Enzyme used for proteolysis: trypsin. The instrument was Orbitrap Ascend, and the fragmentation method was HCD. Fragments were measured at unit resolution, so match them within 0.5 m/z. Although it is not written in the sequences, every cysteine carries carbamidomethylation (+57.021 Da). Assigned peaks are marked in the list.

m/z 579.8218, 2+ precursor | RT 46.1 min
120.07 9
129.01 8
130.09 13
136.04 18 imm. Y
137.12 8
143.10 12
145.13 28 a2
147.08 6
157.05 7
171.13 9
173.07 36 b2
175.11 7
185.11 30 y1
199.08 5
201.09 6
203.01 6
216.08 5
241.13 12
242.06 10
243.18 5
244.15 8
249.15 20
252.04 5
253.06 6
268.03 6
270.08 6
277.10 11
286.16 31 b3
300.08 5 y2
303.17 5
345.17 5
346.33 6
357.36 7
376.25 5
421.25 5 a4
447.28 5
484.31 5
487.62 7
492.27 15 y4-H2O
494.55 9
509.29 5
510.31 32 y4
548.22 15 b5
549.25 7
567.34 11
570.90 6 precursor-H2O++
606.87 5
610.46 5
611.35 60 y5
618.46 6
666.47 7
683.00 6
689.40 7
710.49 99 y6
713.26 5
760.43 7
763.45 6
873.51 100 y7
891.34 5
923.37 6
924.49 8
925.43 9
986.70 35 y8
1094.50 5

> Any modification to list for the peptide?
Yes, namely a heavy SILAC label on R10.

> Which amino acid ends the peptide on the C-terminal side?
The residue is arginine (R).

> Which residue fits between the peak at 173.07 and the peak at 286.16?
The gap is 113.09, which matches leucine or isoleucine (L/I), residue mass 113.08.

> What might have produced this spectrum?
* TALYVTPLDR(+10) (confidence 0.99)

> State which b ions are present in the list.
b2, b3 and b5.

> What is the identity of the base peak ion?
m/z 873.51 is assigned as y7, that is, the last 7 residues (YVTPLDR), charge 1+.